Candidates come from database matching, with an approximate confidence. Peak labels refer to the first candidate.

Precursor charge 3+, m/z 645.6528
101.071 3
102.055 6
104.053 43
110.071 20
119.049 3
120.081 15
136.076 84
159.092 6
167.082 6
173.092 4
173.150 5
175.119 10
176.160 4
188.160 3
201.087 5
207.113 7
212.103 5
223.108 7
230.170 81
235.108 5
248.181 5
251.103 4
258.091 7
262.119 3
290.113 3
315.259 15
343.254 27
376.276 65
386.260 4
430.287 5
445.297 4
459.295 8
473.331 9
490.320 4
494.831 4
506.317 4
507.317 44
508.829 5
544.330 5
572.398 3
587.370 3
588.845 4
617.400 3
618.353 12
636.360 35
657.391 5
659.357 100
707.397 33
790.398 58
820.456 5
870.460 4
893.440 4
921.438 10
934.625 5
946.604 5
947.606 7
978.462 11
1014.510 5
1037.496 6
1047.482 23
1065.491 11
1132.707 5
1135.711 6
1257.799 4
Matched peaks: 102.055 -> imm. E | 104.053 -> imm. M | 136.076 -> imm. Y | 173.092 -> internal-AE-CO | 201.087 -> internal-AE | 207.113 -> internal-YA-CO | 223.108 -> internal-SY-CO | 230.170 -> tag ion | 235.108 -> internal-YA | 251.103 -> internal-SY | 315.259 -> a1 | 343.254 -> b1 | 376.276 -> y1 | 430.287 -> b2 | 507.317 -> y2 | 544.330 -> b3 | 618.353 -> y3-H2O | 636.360 -> y3 | 659.357 -> b4 | 707.397 -> y4 | 790.398 -> b5 | 870.460 -> y5 | 893.440 -> a6 | 921.438 -> b6 | 978.462 -> b7 | 1014.510 -> y7 | 1037.496 -> a8 | 1047.482 -> b8-H2O | 1065.491 -> b8
Top hit: (+229.16)-LSNDMMGSYAEMK(+229.16) - 0.99
Mods: a TMT 6/10/11-plex tag on the N-terminus and a TMT 6/10/11-plex tag on K13; Formula: C76[13C]8H137N17[15N]2O26S3; Precursor mass error: +0.6 ppm; Matched intensity: 79%; Backbone bonds with an ion: 12 of 12; Protein match: Apolipoprotein B-100 (APOB, P04114); Precursor neutral mass: 1933.937 Da; Residues whose order the peaks leave open: none

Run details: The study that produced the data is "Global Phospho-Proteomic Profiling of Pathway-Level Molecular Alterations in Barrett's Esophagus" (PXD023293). Sample organism: Homo sapiens. Experimental condition: material: esophageal biopsy; multiplexed: Barrett's esophagus, paired adjacent normal and non-Barrett's control biopsies. Digestion of the proteins employed trypsin. The mass spectrometer used for acquisition was Q Exactive HF-X. Fragments with a clear isotope pattern were recalculated as singly charged ions.